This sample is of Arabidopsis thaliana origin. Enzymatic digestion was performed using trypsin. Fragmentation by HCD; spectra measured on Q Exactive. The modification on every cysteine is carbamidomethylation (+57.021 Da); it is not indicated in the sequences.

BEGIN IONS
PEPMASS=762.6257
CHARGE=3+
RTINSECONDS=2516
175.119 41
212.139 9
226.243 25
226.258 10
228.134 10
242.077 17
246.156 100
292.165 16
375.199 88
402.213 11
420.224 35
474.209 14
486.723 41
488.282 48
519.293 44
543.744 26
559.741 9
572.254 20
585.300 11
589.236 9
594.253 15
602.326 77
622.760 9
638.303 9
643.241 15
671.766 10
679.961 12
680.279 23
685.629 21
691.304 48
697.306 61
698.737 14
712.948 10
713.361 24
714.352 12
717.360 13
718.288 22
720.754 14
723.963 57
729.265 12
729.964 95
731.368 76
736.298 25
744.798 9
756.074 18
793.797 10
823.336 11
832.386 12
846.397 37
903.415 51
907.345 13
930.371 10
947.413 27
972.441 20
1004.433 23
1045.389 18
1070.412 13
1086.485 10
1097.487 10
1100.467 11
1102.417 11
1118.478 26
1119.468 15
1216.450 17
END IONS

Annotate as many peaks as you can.
mz,ion
175.119,y1
228.134,internal-QV
246.156,y2
292.165,b2
375.199,y3
402.213,b3-H2O
420.224,b3
474.209,b8-H3PO4²⁺
486.723,y9-H3PO4²⁺
488.282,y4
519.293,b4
543.744,y10-H3PO4²⁺
559.741,b10-H3PO4²⁺
572.254,y11-H3PO4²⁺
585.300,y5-NH3
602.326,y5
643.241,b11-H3PO4²⁺
713.361,y6-H2O
717.360,b6-H3PO4
729.265,b13-H3PO4²⁺
729.964,precursor-H3PO4³⁺
731.368,y6
832.386,b7-H3PO4
846.397,y7
903.415,y8
907.345,b16-H3PO4²⁺
947.413,b8-H3PO4
972.441,y9-H3PO4
1004.433,b9-H3PO4
1045.389,b8
1070.412,y9
1086.485,y10-H3PO4
1102.417,b9
1118.478,b10-H3PO4
1216.450,b10

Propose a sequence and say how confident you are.
KYQVS[Phospho]EDDGNS[Phospho]GDENLEAR (almost certain, 99%)

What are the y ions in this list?
y1, y2, y3, y4, y5, y6, y7, y8 and y9.